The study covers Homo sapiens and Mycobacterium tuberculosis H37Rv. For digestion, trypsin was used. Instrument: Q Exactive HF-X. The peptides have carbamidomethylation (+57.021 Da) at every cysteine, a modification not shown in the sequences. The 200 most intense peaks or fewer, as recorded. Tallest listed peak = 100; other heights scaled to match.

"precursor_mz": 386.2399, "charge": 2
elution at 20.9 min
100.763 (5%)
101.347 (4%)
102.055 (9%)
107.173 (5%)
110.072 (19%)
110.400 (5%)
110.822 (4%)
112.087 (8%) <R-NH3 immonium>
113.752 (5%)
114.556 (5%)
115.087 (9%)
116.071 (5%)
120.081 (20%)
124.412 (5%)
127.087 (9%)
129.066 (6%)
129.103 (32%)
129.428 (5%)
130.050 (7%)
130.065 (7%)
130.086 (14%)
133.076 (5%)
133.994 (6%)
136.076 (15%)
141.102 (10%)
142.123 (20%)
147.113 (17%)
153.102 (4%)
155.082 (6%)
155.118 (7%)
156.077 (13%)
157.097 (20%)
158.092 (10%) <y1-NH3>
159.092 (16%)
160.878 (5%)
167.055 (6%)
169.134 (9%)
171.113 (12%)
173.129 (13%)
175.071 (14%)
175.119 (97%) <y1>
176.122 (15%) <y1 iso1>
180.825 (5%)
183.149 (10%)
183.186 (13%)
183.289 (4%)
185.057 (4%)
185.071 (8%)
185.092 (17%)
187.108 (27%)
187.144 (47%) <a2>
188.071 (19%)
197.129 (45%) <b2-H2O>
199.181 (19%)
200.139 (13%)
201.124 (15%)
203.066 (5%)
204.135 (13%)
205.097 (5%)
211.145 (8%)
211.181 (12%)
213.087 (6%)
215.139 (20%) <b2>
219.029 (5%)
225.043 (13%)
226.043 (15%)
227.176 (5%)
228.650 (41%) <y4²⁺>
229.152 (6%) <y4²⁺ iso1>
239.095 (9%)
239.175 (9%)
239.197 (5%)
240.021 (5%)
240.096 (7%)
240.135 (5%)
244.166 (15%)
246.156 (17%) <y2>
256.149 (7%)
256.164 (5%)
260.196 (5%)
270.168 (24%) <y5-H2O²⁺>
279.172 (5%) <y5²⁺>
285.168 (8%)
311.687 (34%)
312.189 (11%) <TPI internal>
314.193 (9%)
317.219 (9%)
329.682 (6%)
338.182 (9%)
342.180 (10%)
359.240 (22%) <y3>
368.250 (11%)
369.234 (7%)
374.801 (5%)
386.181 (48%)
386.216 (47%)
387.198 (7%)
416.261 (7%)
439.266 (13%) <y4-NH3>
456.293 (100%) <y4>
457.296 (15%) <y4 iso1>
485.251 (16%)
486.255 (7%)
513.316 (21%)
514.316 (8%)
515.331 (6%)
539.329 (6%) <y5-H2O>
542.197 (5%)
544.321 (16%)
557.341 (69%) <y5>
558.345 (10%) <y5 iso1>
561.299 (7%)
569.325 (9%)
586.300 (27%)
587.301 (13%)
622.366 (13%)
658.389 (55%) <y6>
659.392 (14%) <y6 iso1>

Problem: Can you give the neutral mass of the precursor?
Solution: Multiplying (m/z − 1.00728) by 2 gives a neutral mass of 770.465 Da.

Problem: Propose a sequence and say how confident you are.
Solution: ITTPIAR, probability 0.95

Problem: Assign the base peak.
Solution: m/z 456.293 is identified as y4, representing the last 4 residues (PIAR), charge 1+.

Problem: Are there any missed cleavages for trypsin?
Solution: No site was missed.

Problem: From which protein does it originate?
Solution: Phosphatidylinositol phosphate synthase (pgsA1, P9WPG7, Mycobacterium tuberculosis), residues 15 to 21.